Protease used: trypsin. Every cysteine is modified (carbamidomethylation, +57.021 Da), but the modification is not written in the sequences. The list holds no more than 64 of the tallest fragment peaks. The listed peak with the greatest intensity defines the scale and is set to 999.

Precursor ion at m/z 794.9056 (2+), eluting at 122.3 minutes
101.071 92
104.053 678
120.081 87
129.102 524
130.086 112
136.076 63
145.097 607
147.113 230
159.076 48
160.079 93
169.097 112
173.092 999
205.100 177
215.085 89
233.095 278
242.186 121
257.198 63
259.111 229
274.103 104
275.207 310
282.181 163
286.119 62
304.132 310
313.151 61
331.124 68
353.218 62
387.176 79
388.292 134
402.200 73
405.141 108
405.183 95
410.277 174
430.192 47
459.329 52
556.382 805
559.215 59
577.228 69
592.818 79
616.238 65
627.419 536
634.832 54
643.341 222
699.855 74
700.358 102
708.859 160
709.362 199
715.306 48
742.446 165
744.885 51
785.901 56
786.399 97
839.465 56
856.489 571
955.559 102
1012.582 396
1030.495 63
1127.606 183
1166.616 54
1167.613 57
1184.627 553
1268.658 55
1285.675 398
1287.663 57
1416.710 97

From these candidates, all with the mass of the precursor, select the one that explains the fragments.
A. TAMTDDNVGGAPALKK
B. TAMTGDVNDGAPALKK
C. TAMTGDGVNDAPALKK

C.

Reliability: 99%
Assignments: b2 173.09 | y5 556.38 | imm M 104.05 | a2 145.10 | y8 856.49 | y12 1184.63 | y6 627.42 | y1-H2O 129.10 | y13 1285.68 | y10 1012.58 | b3 304.13 | y2 275.21 | internal MT 233.10 | y1 147.11 | y13++ 643.34 | y14++ iso1 709.36 | y11 1127.61 | internal MT-CO 205.10 | internal PALK 410.28 | y7 742.45 | internal PAL 282.18 | y14++ 708.86 | y3 388.29 | internal LK 242.19 | internal AP 169.10 | y1-NH3 130.09 | internal MTGD 405.14 | internal TGD 274.10 | y14-H2O++ iso1 700.36 | y9 955.56 | y14 1416.71 | parent-H2O++ iso1 786.40 | b4 405.18 | internal MT-H2O 215.09 | y12++ 592.82 | y14-H2O++ 699.86 | b6 577.23 | internal TGDG 331.12 | b7-H2O 616.24 | y2-H2O 257.20 | b3-H2O 286.12 | internal APAL 353.22 | b6-H2O 559.22 | y12-H2O iso1 1167.61 | y8-NH3 839.47 | parent-H2O++ 785.90 | y13-NH3 1268.66 | y12-H2O 1166.62 | y13-NH3++ 634.83 | y4 459.33 | b8-H2O 715.31 | internal TG 159.08